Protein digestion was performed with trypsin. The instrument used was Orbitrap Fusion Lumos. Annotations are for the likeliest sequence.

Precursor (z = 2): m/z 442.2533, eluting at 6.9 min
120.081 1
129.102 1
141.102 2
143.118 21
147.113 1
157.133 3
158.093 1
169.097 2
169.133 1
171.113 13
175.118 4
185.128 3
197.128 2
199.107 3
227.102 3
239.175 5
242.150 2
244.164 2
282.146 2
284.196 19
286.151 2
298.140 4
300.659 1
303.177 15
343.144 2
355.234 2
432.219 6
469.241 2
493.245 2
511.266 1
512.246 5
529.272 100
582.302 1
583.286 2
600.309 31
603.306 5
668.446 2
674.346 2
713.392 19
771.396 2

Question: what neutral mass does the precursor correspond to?
Neutral mass: 882.492 Da; formula: (m/z − 1.00728) × 2.

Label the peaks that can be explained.
internal-AP-CO (141.102); a2 (143.118); internal-LA-CO (157.133); y1-NH3 (158.093); internal-AP (169.097); b2 (171.113); y1 (175.118); internal-LA (185.128); internal-PE-CO (199.107); internal-PE (227.102); b3 (284.196); y3-NH3 (286.151); internal-APE (298.140); y6^2+ (300.659); y3 (303.177); b4 (355.234); y4 (432.219); y5-H2O (511.266); y5-NH3 (512.246); y5 (529.272); y6-H2O (582.302); y6-NH3 (583.286); y6 (600.309); y7 (713.392)

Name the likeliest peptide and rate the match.
GLLAPEAGR [confident, 99%]

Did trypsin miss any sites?
No, none.